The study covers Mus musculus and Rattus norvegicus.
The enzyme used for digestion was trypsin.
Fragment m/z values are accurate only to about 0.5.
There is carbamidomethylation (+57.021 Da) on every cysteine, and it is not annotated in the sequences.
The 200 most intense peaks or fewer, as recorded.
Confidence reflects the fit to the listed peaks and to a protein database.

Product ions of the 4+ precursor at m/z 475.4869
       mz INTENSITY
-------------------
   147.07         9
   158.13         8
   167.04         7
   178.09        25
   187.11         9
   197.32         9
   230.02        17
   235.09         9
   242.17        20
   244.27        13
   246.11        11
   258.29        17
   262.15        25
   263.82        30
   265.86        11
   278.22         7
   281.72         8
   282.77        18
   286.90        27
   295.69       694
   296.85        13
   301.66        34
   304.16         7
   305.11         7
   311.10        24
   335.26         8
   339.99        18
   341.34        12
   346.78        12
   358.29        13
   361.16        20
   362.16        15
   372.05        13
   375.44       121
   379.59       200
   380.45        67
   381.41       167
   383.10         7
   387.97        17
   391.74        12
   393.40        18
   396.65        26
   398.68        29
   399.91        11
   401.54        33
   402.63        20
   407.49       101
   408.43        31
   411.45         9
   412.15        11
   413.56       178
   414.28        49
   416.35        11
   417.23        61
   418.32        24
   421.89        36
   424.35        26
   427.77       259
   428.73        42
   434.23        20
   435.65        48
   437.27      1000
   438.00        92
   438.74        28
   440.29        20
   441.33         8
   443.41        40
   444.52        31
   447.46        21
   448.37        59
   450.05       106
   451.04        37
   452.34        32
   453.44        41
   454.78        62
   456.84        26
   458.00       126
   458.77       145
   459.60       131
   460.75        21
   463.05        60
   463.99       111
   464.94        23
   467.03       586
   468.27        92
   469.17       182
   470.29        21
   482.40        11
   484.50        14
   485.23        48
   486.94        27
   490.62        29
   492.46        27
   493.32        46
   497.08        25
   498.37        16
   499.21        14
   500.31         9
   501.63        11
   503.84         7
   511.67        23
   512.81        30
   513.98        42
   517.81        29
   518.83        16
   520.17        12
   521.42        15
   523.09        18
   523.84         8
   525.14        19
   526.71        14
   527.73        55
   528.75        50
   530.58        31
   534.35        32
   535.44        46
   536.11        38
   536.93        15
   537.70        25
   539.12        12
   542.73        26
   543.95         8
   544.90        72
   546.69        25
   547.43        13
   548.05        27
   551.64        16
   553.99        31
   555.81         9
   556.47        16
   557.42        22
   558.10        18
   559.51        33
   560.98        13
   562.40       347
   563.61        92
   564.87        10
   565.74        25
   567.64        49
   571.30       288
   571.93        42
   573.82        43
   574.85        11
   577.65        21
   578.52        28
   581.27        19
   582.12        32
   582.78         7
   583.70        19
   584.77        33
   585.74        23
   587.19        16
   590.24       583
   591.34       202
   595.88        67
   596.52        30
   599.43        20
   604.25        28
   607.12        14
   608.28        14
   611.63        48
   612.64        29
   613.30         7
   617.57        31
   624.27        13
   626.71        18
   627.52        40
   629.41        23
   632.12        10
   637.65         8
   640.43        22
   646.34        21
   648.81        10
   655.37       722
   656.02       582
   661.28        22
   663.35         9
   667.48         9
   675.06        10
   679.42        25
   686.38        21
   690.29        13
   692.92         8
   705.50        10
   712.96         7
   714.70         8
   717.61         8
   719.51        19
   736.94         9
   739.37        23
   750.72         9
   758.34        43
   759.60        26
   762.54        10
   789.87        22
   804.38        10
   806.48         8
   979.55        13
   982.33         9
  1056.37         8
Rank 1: HETRPHPQASPAPAM[Oxidation]QK (99%)
Molecular formula: C80H127N27O25S
Calculated monoisotopic mass: 1897.9217 Da
Precursor error: -1.7 ppm
Cleavages seen: 4 of 16
From protein: Protein bassoon (Bsn, O88778)
Position in protein: 3672-3688
Precursor neutral mass: 1897.918 Da
Order taken from the database: H1-Q8, A9-S10, P13-K17
What each peak is: y(5)++ = 295.69, b(6)++ or y(7)++ = 379.59, b(10)+++ = 381.41, b(11)+++ = 413.56, b(12)+++ = 437.27, y(9)-H2O++ or y(9)-NH3++ = 450.05, y(9)++ = 458.77, b(10)-H2O++ or y(11)-H2O++ = 562.40, y(11)++ or b(10)++ = 571.30, y(5) = 590.24, y(5) isotope = 591.34, b(12)++ = 655.37, y(6) = 661.28